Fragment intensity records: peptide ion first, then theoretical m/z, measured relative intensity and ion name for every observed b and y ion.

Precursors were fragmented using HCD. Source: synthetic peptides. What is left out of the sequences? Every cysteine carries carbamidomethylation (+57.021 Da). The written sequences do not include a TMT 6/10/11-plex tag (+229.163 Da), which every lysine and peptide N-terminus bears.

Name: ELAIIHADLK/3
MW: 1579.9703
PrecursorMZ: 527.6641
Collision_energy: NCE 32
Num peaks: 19
359.213 4 b1
376.276 22 y1
406.745 63 y5^2
453.784 46 b6^2
463.287 6 y6^2
472.297 7 b2
489.303 8 b7^2
489.360 40 y2
519.829 1 y7^2
543.334 47 b3
546.816 31 b8^2
603.358 5 b9^2
604.387 64 y3
611.890 1 y9^2
656.418 99 b4
675.424 98 y4
769.502 100 b5
812.483 25 y5
925.567 3 y6

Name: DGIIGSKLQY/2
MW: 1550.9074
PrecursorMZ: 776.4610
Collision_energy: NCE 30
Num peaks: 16
310.140 2 y2
345.197 36 b1
402.219 10 b2
515.303 39 b3
565.353 29 b7^2
621.895 46 b8^2
628.387 29 b4
685.408 12 b5
685.924 100 b9^2
772.440 5 b6
780.482 6 y4
867.514 6 y5
924.535 36 y6
1037.619 24 y7
1150.703 3 y8
1207.725 19 y9

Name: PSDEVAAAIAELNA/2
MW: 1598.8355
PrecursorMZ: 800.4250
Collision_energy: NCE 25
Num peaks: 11
204.098 21 y2
317.182 12 y3
446.225 7 y4
517.262 7 y5
757.393 16 b5
828.430 11 b6
899.467 32 b7
970.504 100 b8
1083.588 64 b9
1154.625 20 b10
1283.668 63 b11

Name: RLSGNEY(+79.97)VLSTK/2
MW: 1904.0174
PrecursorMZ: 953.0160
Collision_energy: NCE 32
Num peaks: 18
376.276 100 y1
386.271 75 b1
477.323 52 y2
499.355 20 b2
564.355 68 y3
586.387 28 b3
643.409 11 b4
677.440 30 y4
757.452 18 b5
776.508 7 y5
886.494 43 b6
1019.538 13 y6
1148.580 13 y7
1228.593 10 b8
1319.645 12 y9
1341.677 17 b9
1406.677 9 y10
1519.761 20 y11